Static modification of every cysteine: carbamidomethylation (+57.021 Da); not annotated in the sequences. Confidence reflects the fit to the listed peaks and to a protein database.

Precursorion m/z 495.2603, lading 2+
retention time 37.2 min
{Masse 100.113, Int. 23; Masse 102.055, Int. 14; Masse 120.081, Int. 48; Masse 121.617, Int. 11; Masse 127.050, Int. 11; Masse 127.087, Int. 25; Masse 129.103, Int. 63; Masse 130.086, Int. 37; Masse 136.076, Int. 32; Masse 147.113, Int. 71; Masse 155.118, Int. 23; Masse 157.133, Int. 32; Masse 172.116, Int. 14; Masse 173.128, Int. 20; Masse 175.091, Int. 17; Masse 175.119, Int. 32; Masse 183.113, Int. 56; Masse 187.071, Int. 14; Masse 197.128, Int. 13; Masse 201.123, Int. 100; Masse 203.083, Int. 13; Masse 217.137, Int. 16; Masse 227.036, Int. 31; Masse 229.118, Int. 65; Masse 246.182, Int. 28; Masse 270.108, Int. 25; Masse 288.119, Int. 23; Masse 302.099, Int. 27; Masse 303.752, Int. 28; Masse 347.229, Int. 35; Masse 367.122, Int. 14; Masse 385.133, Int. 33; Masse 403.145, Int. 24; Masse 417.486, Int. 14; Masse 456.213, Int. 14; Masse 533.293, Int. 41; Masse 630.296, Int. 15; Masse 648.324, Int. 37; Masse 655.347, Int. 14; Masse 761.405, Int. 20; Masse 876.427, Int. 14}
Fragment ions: 147.113 [y1], 246.182 [y2], 347.229 [y3], 533.293 [y5], 648.324 [y6], 761.405 [y7], 876.427 [y8], 229.118 [b2], 129.103 [y1-H2O], 130.086 [y1-NH3], 201.123 [a2], 270.108 [int(GET-H2O)], 288.119 [int(GET)], 302.099 [int(DGE)], 403.145 [int(DGET)], 102.055 [imm. E]
Best match: LDLDGETVK, secure, 99%
PTMs: none
Monoisotopic mass: 988.5077 Da
Mass error: -1.7 ppm
Share of listed intensity explained: 53%
Cleavages seen: 7 of 8
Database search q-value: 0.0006
Neutral mass: 988.506 Da
Stretches of unproven order: G5-E6

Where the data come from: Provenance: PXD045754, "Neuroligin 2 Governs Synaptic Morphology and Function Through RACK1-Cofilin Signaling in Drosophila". Taxonomy: Drosophila melanogaster. enzyme=trypsin. Instrument: Q Exactive (fragmentation by HCD).